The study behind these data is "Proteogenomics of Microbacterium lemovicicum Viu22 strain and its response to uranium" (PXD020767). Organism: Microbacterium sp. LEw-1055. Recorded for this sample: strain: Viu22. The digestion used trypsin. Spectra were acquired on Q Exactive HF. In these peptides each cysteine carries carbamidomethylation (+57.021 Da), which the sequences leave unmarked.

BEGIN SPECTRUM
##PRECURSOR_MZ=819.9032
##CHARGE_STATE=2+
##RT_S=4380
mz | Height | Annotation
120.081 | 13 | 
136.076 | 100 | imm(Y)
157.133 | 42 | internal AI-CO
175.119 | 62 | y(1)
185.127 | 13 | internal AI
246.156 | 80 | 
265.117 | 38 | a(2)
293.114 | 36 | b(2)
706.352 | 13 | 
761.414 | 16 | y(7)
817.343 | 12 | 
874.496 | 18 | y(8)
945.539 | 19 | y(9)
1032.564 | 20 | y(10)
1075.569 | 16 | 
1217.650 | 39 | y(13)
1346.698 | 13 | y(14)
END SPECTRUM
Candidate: YEEGGASAISVLTEGR
Confidence: 0.90
Other possibilities: none in contention
Modifications: none
Molecular formula: C69H111N19O27
Error: +1.3 ppm
Cleavages seen: 7 of 15
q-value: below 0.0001
Order not shown by the fragments: Y1-E2, G4-A6, S10-G15